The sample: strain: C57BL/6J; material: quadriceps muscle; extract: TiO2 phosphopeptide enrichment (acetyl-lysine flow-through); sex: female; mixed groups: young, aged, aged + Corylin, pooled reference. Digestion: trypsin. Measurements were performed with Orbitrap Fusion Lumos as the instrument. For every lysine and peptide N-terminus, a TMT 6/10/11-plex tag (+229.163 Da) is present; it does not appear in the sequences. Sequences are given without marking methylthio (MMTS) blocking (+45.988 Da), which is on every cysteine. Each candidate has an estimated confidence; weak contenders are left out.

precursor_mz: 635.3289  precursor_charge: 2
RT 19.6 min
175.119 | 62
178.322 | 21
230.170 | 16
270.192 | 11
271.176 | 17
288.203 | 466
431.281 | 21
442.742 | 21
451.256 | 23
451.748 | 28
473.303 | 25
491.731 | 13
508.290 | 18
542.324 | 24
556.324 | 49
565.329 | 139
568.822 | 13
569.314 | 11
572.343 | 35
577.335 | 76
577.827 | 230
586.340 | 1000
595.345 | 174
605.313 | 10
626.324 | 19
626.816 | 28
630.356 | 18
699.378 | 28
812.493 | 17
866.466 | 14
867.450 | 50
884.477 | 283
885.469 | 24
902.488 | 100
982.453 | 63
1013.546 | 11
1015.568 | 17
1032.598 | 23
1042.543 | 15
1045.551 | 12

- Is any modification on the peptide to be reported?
  Yes, it is modified: phosphorylation on S3.

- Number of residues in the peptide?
  Peptide length = 8 residues.

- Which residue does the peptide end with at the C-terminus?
  R, that is, arginine.

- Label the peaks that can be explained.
  175.119 = y1, 288.203 = y2, 630.356 = y5, 473.303 = b2, 982.453 = b6, 491.731 = b6^2+, 270.192 = y2-18, 271.176 = y2-17, 699.378 = y6-98, 542.324 = b3-98, 884.477 = b6-98, 442.742 = b6-98^2+, 586.340 = precursor-98^2+, 626.324 = precursor-18^2+, 626.816 = precursor-17^2+, 230.170 = cleaved tag

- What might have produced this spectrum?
  SRS[Phospho]VQDLR [very strong, 98%]